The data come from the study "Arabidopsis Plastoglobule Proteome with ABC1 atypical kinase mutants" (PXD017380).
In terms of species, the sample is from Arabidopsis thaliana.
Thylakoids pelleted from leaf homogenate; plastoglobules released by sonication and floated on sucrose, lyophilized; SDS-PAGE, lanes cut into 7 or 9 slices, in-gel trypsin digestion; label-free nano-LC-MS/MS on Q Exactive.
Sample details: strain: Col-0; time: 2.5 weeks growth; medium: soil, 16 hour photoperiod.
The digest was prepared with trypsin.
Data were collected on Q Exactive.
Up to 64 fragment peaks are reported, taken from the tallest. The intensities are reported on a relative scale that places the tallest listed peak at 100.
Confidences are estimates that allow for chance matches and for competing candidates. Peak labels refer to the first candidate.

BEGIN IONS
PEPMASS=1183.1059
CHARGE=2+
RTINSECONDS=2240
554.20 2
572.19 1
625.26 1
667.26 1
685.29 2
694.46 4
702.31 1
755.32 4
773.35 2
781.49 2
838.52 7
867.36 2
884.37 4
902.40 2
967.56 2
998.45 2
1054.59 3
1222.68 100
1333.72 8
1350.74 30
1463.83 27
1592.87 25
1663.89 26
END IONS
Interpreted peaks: 773.35 b7, 884.37 b8-H2O, 902.40 b8, 1333.72 y11-NH3, 1350.74 y11, 1463.83 y12, 1592.87 y13
Candidate peptides:
- VC[+57.0215]ADVDIEIGNFIRVYAPWK (60%)